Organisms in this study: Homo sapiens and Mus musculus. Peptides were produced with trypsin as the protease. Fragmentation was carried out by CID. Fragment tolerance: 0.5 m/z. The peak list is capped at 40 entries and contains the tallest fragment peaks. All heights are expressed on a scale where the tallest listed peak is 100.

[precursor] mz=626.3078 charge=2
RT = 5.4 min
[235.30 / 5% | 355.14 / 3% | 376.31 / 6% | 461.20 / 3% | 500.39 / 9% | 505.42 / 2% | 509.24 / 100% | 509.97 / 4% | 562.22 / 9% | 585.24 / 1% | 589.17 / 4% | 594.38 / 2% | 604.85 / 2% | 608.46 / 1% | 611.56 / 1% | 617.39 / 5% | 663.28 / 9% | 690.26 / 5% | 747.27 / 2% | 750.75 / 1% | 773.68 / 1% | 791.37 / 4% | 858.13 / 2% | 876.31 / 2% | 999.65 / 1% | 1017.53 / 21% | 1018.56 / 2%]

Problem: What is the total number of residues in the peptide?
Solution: A total of 9 residues.

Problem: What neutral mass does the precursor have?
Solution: Subtract 1.00728 from the m/z and multiply the result by 2: 1250.601 Da.

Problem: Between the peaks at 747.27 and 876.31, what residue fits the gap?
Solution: The gap equals 129.04 and corresponds to glutamate (E), which has a residue mass of 129.04.

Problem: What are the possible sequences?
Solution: SM(+15.99)PEQTGEK(+229.16) 99%

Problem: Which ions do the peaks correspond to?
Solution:
m/z 235.30: b2
m/z 376.31: y1
m/z 461.20: b4
m/z 500.39: y7-18(2+)
m/z 505.42: y2
m/z 509.24: y7(2+)
m/z 562.22: y3
m/z 589.17: b5
m/z 617.39: parent-18(2+)
m/z 663.28: y4
m/z 690.26: b6
m/z 747.27: b7
m/z 791.37: y5
m/z 858.13: b8-18
m/z 876.31: b8
m/z 1017.53: y7
m/z 1018.56: y7 13C

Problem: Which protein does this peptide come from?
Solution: Large ribosomal subunit protein eL30 (RPL30, P62888, Homo sapiens), residues 107 to 115 (other genes whose proteins hold it: 1).

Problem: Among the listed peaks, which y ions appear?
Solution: y1, y2, y3, y4, y5 and y7.

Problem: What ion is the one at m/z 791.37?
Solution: The ion at m/z 791.37 is y5, corresponding to the last 5 residues (QTGEK), charge 1+.